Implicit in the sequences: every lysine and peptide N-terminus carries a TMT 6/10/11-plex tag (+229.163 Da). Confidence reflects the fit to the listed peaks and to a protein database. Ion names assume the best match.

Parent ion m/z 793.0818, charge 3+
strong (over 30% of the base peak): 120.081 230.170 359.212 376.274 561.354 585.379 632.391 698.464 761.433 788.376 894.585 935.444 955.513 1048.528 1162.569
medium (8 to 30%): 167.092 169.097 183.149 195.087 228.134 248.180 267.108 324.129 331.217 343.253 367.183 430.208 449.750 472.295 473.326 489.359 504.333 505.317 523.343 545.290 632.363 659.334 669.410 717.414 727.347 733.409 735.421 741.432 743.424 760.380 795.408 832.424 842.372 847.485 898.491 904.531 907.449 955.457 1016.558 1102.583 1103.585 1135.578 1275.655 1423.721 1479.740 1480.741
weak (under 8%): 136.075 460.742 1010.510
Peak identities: 376.274 y1 +K, 504.333 y2 +Q, 561.354 y3 +G, 632.391 y4 +A, 761.433 y5 +E, 898.491 y6 +H, 449.750 y6++, 955.513 y7 +G, 1102.583 y8 +F, 359.212 b1 +E, 545.290 b2 +W, 659.334 b3 +N, 788.376 b4 +E, 935.444 b5 +F, 1048.528 b6 +L, 1162.569 b7 +N, 1275.655 b8 +I, 1479.740 b10 +FG, 743.424 y5-H2O, 331.217 a1, 760.380 a4, 907.449 a5, 167.092 internal GH-CO, 195.087 internal GH, 228.134 internal LN, 267.108 internal HE, 324.129 internal GHE, 120.081 F immonium, 230.170 whole tag, 1103.585 y8 13C, 1480.741 b10 13C
ID: EWNEFLNIFGHEAGQK, 0.99
Mods: only the fixed ones
Explained intensity: 69%
Backbone bonds with an ion: 15 of 15
Source protein: Rho GTPase-activating protein 190 (RhoGAPp190, Q9VX32)
Position in protein: 297-312
Species: Drosophila melanogaster
Precursor neutral mass: 2376.224 Da

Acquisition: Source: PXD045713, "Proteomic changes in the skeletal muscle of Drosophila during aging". Source species: Drosophila melanogaster. Thoraces (50 per sample) homogenised in 8 M urea, LysC/trypsin digestion, TMT 10-plex labelling, pooled, basic pH reverse-phase fractionation, acidic pH C18 nanoLC-MS/MS on Orbitrap Fusion, data-dependent HCD. The protein sample was treated with trypsin for digestion. Acquisition: HCD on Orbitrap Fusion.